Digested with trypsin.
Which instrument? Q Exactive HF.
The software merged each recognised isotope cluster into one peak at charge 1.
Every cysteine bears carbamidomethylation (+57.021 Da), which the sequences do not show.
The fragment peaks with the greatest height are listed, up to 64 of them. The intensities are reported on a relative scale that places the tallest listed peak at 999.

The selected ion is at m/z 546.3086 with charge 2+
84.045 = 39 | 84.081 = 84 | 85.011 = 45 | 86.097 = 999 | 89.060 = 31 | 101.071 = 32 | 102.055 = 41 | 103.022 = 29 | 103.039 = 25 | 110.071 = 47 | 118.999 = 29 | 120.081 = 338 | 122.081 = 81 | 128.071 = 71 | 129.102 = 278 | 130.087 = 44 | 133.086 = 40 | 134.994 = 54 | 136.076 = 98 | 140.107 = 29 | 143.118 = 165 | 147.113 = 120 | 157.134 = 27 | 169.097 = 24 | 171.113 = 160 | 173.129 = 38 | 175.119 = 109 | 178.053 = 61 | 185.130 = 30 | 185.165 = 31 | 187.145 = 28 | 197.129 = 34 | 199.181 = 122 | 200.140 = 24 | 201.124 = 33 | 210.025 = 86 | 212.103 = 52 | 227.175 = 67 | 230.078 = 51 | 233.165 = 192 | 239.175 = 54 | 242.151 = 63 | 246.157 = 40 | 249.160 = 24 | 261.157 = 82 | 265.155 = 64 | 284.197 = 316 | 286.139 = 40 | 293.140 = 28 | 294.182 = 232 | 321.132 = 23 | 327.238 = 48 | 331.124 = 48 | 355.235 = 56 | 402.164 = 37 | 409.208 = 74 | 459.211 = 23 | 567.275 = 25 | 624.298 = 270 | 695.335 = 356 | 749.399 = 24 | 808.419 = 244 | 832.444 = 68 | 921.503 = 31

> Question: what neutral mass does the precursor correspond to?
Evaluating 2 × (m/z − 1.00728) gives 1090.603 Da.

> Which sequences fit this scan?
1. GLILAGSADFK (confidence 99%)

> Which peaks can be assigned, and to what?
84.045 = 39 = n/a | 84.081 = 84 = K-NH3 immonium | 85.011 = 45 = n/a | 86.097 = 999 = L/I immonium | 89.060 = 31 = n/a | 101.071 = 32 = n/a | 102.055 = 41 = n/a | 103.022 = 29 = n/a | 103.039 = 25 = n/a | 110.071 = 47 = n/a | 118.999 = 29 = n/a | 120.081 = 338 = F immonium | 122.081 = 81 = n/a | 128.071 = 71 = n/a | 129.102 = 278 = y_1-H2O | 130.087 = 44 = y_1-NH3 | 133.086 = 40 = n/a | 134.994 = 54 = n/a | 136.076 = 98 = n/a | 140.107 = 29 = n/a | 143.118 = 165 = a_2 | 147.113 = 120 = y_1 | 157.134 = 27 = internal LA-CO | 169.097 = 24 = n/a | 171.113 = 160 = b_2 | 173.129 = 38 = n/a | 175.119 = 109 = n/a | 178.053 = 61 = n/a | 185.130 = 30 = internal LA | 185.165 = 31 = n/a | 187.145 = 28 = n/a | 197.129 = 34 = n/a | 199.181 = 122 = internal LI-CO | 200.140 = 24 = n/a | 201.124 = 33 = n/a | 210.025 = 86 = n/a | 212.103 = 52 = n/a | 227.175 = 67 = internal LI | 230.078 = 51 = n/a | 233.165 = 192 = n/a | 239.175 = 54 = n/a | 242.151 = 63 = internal LAG | 246.157 = 40 = n/a | 249.160 = 24 = n/a | 261.157 = 82 = n/a | 265.155 = 64 = n/a | 284.197 = 316 = b_3 | 286.139 = 40 = n/a | 293.140 = 28 = n/a | 294.182 = 232 = y_2 | 321.132 = 23 = n/a | 327.238 = 48 = n/a | 331.124 = 48 = internal GSAD | 355.235 = 56 = internal ILAG | 402.164 = 37 = n/a | 409.208 = 74 = y_3 | 459.211 = 23 = n/a | 567.275 = 25 = y_5 | 624.298 = 270 = y_6 | 695.335 = 356 = y_7 | 749.399 = 24 = n/a | 808.419 = 244 = y_8 | 832.444 = 68 = n/a | 921.503 = 31 = y_9

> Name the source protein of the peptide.
Eukaryotic peptide chain release factor subunit 1 (SUP45, P12385, Saccharomyces cerevisiae), residues 220 to 230.

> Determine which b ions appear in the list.
b2 and b3.

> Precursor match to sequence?
m/z (calc) = 546.3084; error = +0.4 ppm.

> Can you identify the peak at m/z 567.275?
The signal at m/z 567.275 is annotated y_5: the last 5 residues (SADFK), charge 1+.